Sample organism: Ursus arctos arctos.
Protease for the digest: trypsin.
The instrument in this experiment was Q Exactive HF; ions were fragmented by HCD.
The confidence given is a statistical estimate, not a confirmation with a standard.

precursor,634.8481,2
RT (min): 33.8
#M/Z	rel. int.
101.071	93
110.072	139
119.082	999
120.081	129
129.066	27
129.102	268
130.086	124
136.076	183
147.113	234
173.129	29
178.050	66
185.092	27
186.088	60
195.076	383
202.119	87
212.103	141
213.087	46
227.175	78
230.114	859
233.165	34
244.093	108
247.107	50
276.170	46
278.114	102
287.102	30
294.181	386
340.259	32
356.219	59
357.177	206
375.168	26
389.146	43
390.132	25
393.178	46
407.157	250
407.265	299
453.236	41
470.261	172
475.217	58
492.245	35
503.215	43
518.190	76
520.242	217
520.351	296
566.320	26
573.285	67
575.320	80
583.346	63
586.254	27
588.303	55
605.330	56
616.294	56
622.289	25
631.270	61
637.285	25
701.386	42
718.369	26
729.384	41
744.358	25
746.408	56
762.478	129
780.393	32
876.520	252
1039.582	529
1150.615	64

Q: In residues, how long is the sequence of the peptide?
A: Residue count: 10.

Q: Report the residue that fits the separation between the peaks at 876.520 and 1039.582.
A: The distance between the peaks is 163.062, which fits the residue mass of tyrosine (Y), 163.063.

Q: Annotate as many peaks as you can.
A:
  147.11 y1 +K
  294.18 y2 +F
  407.27 y3 +L
  520.35 y4 +L
  762.48 y6 +EI
  876.52 y7 +N
  1039.58 y8 +Y
  230.11 b2 +TQ
  393.18 b3 +Y
  129.10 y1-H2O
  130.09 y1-NH3
  276.17 y2-H2O
  1150.62 y9-NH3
  575.32 y9-H2O²⁺
  212.10 b2-H2O
  213.09 b2-NH3
  375.17 b3-H2O
  202.12 a2
  227.18 internal-IL
  244.09 internal-NE
  278.11 internal-YN
  340.26 internal-ILL
  356.22 internal-EIL
  357.18 internal-NEI
  389.15 internal-YNE-H2O
  407.16 internal-YNE
  470.26 internal-NEIL
  520.24 internal-YNEI
  101.07 Q immonium
  120.08 F immonium
  136.08 Y immonium

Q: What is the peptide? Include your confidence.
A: TQYNEILLFK
Certainty: firm

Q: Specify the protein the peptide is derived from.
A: Pentraxin family member (CRP, A0A452R8V7, Ursus americanus), residues 75 to 84.

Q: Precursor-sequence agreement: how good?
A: Computed m/z 634.8479, giving +0.3 ppm error.

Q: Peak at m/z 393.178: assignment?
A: Ion b3 is the peak at m/z 393.178: the first 3 residues (TQY), charge 1+.

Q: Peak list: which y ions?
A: y1, y2, y3, y4, y6, y7 and y8.